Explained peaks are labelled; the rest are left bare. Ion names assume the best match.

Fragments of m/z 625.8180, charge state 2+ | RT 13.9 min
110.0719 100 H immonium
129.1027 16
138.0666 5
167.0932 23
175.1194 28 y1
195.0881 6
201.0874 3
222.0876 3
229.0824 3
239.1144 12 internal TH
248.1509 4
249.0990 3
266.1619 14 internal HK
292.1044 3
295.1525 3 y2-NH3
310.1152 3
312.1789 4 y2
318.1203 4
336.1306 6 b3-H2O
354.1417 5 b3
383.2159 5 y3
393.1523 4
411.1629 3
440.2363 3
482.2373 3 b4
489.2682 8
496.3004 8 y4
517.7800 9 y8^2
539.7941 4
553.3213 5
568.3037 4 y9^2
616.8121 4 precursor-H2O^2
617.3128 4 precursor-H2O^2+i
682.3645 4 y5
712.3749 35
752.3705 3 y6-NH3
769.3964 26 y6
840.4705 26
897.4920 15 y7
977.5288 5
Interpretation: DTHKSE(+57.02)IAHR
How sure: 0.70
Precursor neutral mass: 1249.621 Da

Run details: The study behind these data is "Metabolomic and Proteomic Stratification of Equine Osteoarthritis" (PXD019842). Species of origin: Equus caballus. Experimental condition: material: synovial fluid; extract: native (no depletion). The proteins underwent trypsin digestion. Spectra from Q Exactive.